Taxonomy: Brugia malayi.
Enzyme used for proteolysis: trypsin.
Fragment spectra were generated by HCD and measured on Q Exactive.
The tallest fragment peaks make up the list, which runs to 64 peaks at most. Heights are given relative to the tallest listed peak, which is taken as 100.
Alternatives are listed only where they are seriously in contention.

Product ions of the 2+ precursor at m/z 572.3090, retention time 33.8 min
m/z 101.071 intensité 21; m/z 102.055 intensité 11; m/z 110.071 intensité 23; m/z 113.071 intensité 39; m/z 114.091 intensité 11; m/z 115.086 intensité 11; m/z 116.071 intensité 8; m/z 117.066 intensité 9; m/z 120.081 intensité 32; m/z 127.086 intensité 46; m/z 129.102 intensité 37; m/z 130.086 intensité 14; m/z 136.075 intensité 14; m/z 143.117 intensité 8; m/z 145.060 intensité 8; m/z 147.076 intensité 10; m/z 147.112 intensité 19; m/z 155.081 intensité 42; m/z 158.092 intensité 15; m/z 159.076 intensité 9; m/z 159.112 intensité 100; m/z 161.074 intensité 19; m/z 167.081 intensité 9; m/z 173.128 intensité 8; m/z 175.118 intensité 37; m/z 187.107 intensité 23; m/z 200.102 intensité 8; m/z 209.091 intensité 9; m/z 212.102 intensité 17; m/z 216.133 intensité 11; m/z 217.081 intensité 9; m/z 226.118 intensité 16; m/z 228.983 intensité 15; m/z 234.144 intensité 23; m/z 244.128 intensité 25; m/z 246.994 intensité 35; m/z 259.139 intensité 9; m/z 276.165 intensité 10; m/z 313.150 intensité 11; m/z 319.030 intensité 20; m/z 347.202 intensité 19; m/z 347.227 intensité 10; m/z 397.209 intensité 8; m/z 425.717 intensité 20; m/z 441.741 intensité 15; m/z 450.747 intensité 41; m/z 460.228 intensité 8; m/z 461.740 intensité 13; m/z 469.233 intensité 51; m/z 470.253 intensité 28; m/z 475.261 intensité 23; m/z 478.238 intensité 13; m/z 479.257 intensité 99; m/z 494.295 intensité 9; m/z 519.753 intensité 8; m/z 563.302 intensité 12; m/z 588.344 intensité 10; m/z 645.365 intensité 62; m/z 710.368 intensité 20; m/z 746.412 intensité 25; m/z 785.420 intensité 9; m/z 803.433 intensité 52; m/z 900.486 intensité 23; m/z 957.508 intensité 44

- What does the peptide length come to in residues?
  12 residues in total.

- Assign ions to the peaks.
  y1 +R 175.118, y2 +T 276.165, y3 +A 347.202, y4 +Q 475.261, y5 +L 588.344, y6 +G 645.365, y7 +T 746.412, y8 +G 803.433, y9 +P 900.486, y9++ 450.747, y10 +G 957.508, y10++ 479.257, b2 +SV 187.107, b3 +G 244.128, y1-NH3 158.092, y2-NH3 259.139, y8-H2O 785.420, y9-H2O++ 441.741, y10-H2O++ 470.253, b3-H2O 226.118, a2 159.112, a3 216.133, prec-H2O++ 563.302, internal-GP-CO 127.086, internal-GP 155.081, internal-GT 159.076, internal-QA 200.102, internal-GPG 212.102, internal-GPGT 313.150, immonium Q 101.071

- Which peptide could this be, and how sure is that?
  SVGPGTGLQATR
Match confidence: 99%
Close rivals: nothing close

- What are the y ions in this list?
  y1, y2, y3, y4, y5, y6, y7, y8, y9 and y10.

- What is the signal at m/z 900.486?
  The signal at m/z 900.486 is annotated y9: the last 9 residues (PGTGLQATR), charge 1+.

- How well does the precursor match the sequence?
  From the calculated m/z, 572.3095, an error of -0.8 ppm follows.

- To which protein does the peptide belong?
  Bm3307 (bma-unc-54.1, A0A0H5S2M8), residues 1866 to 1877 (not unique: other genes encoding it, 3).